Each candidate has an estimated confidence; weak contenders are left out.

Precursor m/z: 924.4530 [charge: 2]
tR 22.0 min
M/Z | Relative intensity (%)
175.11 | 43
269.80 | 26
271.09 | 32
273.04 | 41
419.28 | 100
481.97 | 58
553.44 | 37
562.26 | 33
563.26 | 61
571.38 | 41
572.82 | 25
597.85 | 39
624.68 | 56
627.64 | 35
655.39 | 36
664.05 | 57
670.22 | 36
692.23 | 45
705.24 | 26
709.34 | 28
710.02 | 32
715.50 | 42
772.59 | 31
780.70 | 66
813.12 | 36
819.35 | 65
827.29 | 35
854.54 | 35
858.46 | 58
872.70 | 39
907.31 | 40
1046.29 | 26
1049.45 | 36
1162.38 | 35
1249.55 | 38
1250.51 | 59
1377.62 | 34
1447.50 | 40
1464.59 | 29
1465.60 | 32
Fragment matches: 175.11 [y1 +R] | 419.28 [y3 +FP] | 563.26 [y5 +GS] | 819.35 [y7 +QQ] | 1162.38 [y10 +NTQ] | 1249.55 [y11 +S] | 1377.62 [y12 +Q] | 1464.59 [y13 +S] | 572.82 [y10-H2O^2] | 1465.60 [y13+i]
ID: LAAQSQSNTQQQGSFPR 99%
Modified residues: none | Molecular formula: C76H122N26O28 | Precursor error: -0.4 ppm | Matched intensity: 28% | Bonds covered: 8 of 16 | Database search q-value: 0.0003 | Neutral mass: 1846.891 Da

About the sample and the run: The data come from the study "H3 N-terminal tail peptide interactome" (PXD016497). The sample comes from Xenopus laevis. Sample conditions: material: egg extract; extract: biotinylated H3.3 N-terminal tail peptide pull-down, streptavidin beads. Digestion enzyme: trypsin. The fragmentation method was HCD, and the measurements were made on Orbitrap Fusion. Fragment m/z values are accurate only to about 0.5.